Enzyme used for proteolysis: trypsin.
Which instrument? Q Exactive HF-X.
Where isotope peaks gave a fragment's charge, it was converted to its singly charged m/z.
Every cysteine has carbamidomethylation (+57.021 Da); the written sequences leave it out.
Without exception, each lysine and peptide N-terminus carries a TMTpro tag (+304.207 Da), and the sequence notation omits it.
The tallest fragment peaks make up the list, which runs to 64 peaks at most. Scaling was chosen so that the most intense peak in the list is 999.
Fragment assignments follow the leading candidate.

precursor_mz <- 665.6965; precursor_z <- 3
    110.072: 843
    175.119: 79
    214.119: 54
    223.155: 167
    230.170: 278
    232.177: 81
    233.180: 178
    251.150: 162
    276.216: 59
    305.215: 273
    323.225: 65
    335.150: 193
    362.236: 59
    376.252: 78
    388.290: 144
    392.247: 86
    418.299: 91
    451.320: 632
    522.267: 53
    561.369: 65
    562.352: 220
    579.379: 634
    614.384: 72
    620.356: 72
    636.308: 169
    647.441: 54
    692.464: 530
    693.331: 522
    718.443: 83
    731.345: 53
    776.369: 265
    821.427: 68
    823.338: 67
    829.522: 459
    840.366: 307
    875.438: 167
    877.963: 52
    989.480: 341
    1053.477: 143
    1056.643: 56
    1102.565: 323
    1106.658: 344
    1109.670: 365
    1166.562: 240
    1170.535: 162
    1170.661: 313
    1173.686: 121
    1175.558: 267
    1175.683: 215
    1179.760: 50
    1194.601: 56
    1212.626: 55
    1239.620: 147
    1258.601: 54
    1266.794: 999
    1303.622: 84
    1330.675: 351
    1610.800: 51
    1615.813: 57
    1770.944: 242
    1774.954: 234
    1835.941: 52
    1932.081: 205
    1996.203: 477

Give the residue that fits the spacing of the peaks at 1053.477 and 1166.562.
Difference 113.085, in line with leucine or isoleucine (L/I) (residue mass 113.084).

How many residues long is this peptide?
12 amino acid residues.

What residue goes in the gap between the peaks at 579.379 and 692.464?
For a gap of 113.085, the match is leucine or isoleucine (L/I), with residue mass 113.084.

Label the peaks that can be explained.
y1 451.32
y2 579.38
y3 692.46
y4 829.52
y6 1056.64
b1 362.24
b2 522.27
b3 636.31
b4 693.33
b5 840.37
b7 1053.48
b8 1166.56
b9 1303.62
y2-H2O 561.37
y2-NH3 562.35
b5-CH4SO 776.37
b5-NH3 823.34
b6-CH4SO 875.44
b7-CH4SO 989.48
b8-CH4SO 1102.57
b9-CH4SO 1239.62
immonium H 110.07
cleaved tag 305.22

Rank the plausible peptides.
GCNGM[Oxidation]VNLHIQK (firm)